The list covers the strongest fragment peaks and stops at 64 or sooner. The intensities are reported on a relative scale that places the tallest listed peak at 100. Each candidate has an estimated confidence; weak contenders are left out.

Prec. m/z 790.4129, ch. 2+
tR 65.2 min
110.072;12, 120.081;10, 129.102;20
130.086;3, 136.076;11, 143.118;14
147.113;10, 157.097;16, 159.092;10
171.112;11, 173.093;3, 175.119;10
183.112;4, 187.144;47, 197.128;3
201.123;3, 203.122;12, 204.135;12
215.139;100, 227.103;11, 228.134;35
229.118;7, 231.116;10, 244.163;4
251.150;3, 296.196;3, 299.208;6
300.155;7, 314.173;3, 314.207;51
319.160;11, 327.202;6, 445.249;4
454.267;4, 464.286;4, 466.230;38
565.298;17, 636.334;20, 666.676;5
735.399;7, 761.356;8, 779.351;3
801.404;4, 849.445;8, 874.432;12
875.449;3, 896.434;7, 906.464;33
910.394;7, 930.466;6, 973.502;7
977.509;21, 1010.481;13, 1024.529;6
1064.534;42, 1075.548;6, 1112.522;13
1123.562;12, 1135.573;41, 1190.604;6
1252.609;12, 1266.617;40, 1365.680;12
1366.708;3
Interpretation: TLVMASAGNVAVFDGK, confident
Modified residues: none; Molecular formula: C69H114N18O22S; Mass error: +2.3 ppm; Matched intensity: 67%; Bonds covered: 14 of 15; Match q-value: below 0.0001; Protein: Outer membrane lipoprotein carrier protein LolA (Pden_2669, A1B5G2); Protein positions: 75-90; Organism: Paracoccus denitrificans; Observed mass: 1578.811 Da; Residues whose order the peaks leave open: T1-L2
Fragment assignments:
120.081	immonium F
129.102	y1-H2O
130.086	y1-NH3
143.118	int(VA-CO)
147.113	y1
171.112	int(VA)
187.144	a2
197.128	b2-H2O
203.122	int(VM-CO)
204.135	y2
215.139	b2
231.116	int(VM)
296.196	b3-H2O
314.207	b3
319.160	y3
445.249	b4
466.230	y4
565.298	y5
636.334	y6
735.399	y7
849.445	y8
906.464	y9
977.509	y10
1064.534	y11
1135.573	y12
1266.617	y13
1365.680	y14

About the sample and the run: Material from Paracoccus denitrificans SD1 was analysed. Experimental condition: material: cells. The proteins were cleaved with trypsin. Note that the data were acquired on Orbitrap Exploris 480 with HCD fragmentation.